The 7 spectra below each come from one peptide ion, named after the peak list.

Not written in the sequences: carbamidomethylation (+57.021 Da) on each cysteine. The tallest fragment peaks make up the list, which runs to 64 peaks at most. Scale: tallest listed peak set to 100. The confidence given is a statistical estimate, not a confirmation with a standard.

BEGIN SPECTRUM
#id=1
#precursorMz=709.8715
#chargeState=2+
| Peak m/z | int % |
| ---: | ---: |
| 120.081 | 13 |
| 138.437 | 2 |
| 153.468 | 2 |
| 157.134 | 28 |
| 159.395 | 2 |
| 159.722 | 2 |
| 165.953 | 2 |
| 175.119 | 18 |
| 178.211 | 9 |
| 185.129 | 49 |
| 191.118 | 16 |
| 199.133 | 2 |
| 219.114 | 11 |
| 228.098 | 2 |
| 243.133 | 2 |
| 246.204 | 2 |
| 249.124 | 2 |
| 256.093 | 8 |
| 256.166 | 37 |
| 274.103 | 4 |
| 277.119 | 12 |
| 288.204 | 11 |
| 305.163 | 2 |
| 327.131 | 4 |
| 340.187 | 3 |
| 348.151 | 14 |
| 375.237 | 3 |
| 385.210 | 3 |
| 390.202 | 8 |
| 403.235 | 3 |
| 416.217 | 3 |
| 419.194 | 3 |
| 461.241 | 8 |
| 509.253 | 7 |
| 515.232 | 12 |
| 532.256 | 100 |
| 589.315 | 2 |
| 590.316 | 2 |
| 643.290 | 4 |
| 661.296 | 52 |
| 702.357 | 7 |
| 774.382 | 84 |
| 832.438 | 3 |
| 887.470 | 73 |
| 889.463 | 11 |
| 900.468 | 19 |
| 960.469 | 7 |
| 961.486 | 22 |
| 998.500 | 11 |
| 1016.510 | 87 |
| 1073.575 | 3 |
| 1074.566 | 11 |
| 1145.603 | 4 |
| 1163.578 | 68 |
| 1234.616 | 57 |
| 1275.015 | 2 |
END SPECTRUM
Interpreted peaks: 175.12 y1 | 532.26 y4 | 661.30 y5 | 774.38 y6 | 1016.51 y8 | 1163.58 y9 | 1234.62 y10 | 185.13 b2 | 256.17 b3 | 403.24 b4 | 515.23 y4-NH3 | 643.29 y5-H2O | 998.50 y8-H2O | 157.13 a2 | 375.24 a4 | 191.12 internal AF-CO | 219.11 internal AF | 243.13 internal EL | 249.12 internal FE-CO | 277.12 internal FE | 340.19 internal LEP | 390.20 internal FEL | 461.24 internal LAFE | 120.08 immonium F
Rank 1: ALAFELLEPMER
Probability: 0.99

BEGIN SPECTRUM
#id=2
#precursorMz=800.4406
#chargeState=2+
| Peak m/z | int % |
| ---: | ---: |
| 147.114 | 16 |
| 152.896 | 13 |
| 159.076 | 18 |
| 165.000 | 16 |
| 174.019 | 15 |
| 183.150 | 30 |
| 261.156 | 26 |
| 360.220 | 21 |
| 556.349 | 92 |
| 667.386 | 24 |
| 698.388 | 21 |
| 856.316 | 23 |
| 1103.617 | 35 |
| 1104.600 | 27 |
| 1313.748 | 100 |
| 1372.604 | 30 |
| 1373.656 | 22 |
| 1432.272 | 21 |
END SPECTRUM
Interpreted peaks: 147.11 y1 | 261.16 y2 | 360.22 y3 | 556.35 y5 | 1103.62 y10 | 1313.75 y12 | 159.08 b2 | 667.39 y6-H2O
Rank 1: SAQPLTGFLEPVVNK
Probability: 0.99

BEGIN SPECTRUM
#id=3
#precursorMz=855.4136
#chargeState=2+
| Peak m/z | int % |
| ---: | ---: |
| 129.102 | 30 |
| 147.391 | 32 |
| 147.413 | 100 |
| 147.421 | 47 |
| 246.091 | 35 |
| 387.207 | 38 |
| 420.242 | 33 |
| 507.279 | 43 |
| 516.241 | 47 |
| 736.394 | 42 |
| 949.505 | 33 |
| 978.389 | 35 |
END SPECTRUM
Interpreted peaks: 420.24 y4 | 507.28 y5 | 736.39 y7 | 949.51 y9 | 387.21 b3 | 516.24 b4 | 129.10 y1-H2O | 246.09 internal NM
Rank 1: (pyro)-QKFENMNVTQSSVSK
Probability: 0.90

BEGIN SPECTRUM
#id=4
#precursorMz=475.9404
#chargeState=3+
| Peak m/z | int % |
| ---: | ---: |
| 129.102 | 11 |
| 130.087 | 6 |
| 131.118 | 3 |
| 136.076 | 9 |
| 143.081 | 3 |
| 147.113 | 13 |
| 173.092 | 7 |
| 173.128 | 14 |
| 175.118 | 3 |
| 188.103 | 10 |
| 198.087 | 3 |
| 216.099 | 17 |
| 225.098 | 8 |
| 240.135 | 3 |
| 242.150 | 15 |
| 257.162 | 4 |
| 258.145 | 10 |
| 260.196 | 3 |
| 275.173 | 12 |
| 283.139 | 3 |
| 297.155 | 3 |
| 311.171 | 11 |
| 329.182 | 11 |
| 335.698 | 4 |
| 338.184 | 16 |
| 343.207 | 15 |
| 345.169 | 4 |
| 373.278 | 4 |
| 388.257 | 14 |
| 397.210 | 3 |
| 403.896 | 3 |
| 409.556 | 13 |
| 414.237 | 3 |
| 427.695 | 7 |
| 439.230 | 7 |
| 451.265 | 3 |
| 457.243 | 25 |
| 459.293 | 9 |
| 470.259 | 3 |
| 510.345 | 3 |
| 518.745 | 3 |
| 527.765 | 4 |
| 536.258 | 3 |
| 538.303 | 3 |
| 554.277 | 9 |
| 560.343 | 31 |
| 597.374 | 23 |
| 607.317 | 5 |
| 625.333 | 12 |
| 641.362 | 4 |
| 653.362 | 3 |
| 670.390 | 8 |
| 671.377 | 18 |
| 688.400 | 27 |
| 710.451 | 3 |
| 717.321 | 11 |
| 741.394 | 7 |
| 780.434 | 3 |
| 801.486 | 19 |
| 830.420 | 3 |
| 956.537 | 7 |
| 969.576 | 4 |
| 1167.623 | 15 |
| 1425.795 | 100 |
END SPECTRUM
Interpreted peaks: 147.11 y1 | 275.17 y2 | 388.26 y3 | 459.29 y4 | 560.34 y5 | 688.40 y6 | 801.49 y7 | 969.58 y9 | 216.10 b2 | 329.18 b3 | 457.24 b4 | 625.33 b6 | 129.10 y1-H2O | 130.09 y1-NH3 | 257.16 y2-H2O | 258.15 y2-NH3 | 670.39 y6-H2O | 671.38 y6-NH3 | 335.70 y6-H2O++ | 198.09 b2-H2O | 311.17 b3-H2O | 439.23 b4-H2O | 607.32 b6-H2O | 188.10 a2 | 173.09 internal TA | 242.15 internal IQ | 297.16 internal QPA | 414.24 internal ALQT
Rank 1: NTIQPALQTALQK
Probability: 0.99

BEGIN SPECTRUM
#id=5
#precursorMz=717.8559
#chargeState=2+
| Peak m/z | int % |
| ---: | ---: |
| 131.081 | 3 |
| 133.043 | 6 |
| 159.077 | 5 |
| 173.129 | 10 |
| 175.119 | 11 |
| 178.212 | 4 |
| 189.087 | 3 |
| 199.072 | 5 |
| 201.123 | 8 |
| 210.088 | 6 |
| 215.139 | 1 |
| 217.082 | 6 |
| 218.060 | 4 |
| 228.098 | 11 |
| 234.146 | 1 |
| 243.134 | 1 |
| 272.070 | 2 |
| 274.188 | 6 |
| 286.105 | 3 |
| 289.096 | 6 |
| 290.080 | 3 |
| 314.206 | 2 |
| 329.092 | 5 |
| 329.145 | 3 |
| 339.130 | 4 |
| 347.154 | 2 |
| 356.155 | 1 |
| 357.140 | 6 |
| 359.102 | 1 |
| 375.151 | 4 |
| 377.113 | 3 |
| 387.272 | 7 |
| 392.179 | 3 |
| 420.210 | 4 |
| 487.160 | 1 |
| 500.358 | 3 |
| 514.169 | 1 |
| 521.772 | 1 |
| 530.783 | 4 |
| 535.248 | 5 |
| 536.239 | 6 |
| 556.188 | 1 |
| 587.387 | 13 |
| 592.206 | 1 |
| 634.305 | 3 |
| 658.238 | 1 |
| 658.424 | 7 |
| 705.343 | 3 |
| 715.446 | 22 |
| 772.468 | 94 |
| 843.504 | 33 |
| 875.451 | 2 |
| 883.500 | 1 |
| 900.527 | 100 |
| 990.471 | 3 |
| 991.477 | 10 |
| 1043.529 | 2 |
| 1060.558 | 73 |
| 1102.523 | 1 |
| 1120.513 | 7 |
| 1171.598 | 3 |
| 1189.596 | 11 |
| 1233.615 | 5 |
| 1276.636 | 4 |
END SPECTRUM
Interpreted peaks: 175.12 y1 | 274.19 y2 | 387.27 y3 | 500.36 y4 | 587.39 y5 | 658.42 y6 | 715.45 y7 | 772.47 y8 | 843.50 y9 | 900.53 y10 | 1060.56 y11 | 530.78 y11++ | 1189.60 y12 | 1276.64 y13 | 159.08 b2 | 375.15 b4 | 592.21 b6 | 883.50 y10-NH3 | 1043.53 y11-NH3 | 521.77 y11-H2O++ | 1171.60 y12-H2O | 228.10 b3-H2O | 357.14 b4-H2O | 131.08 a2 | 347.15 a4 | 173.13 internal SL-CO | 189.09 internal SE-CO | 199.07 internal SE-H2O | 201.12 internal SL | 217.08 internal SE | 218.06 internal CG | 272.07 internal EC-H2O | 289.10 internal CGA | 290.08 internal EC | 314.21 internal SLL | 359.10 internal SEC-H2O | 377.11 internal SEC | 133.04 immonium C(cam)
Rank 1: ASSECGAGGASLLVR
Probability: 0.99

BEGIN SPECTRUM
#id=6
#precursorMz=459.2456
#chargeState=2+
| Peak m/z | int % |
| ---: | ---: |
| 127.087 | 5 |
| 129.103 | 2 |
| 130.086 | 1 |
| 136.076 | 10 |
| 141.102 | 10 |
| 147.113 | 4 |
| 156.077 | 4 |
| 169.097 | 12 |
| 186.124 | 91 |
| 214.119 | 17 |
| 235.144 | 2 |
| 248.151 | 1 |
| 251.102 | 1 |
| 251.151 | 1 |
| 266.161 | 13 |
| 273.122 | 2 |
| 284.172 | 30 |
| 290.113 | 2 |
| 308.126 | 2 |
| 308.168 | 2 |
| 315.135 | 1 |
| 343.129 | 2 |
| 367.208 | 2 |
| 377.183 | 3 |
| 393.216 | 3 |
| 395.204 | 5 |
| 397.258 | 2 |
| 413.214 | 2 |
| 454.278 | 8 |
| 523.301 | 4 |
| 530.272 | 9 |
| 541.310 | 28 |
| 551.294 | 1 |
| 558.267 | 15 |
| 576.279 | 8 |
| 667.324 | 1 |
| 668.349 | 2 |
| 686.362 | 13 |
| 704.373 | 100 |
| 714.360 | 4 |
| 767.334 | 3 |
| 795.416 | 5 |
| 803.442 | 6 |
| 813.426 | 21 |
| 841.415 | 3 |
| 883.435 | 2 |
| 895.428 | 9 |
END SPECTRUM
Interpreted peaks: 147.11 y1 | 284.17 y2 | 397.26 y3 | 454.28 y4 | 541.31 y5 | 704.37 y6 | 803.44 y7 | 214.12 b2 | 377.18 b3 | 129.10 y1-H2O | 130.09 y1-NH3 | 266.16 y2-H2O | 523.30 y5-H2O | 686.36 y6-H2O | 393.22 y7-H2O++ | 186.12 a2 | 251.10 internal YS | 251.15 internal IH | 290.11 internal YSG-H2O | 308.13 internal YSG | 395.20 internal SGIH | 136.08 immonium Y
Rank 1: NVYSGIHK
Probability: 0.99

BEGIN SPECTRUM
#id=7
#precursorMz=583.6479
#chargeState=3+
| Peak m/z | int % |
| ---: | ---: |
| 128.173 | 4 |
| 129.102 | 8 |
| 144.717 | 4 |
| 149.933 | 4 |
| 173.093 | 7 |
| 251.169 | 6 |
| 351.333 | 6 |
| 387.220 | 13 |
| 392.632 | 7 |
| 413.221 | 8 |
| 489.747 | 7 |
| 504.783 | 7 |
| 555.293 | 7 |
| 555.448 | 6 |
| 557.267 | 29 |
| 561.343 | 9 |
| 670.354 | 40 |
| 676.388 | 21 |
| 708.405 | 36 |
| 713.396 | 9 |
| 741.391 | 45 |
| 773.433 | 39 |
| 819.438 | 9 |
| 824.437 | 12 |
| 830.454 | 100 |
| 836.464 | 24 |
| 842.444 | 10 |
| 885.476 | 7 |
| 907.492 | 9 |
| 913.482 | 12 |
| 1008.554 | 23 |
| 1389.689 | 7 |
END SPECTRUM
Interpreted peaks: 561.34 y5 | 708.41 y6 | 836.46 y7 | 907.49 y8 | 1008.55 y9 | 504.78 y9++ | 557.27 b5 | 670.35 b6 | 741.39 b7 | 842.44 b8 | 913.48 b9 | 129.10 y1-H2O | 819.44 y7-NH3 | 830.45 y15-H2O++ | 824.44 b8-H2O | 713.40 a7 | 885.48 a9 | 173.09 internal AT
Rank 1: ARAEELATAQFNATKK
Probability: 0.90

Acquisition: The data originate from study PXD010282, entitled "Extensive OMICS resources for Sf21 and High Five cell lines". Species listed for the study: Spodoptera frugiperda and Trichoplusia ni. Proteins were cut into peptides with trypsin. These are deconvoluted peaks, so an ion of higher charge, the precursor included, can appear at its 1+ m/z.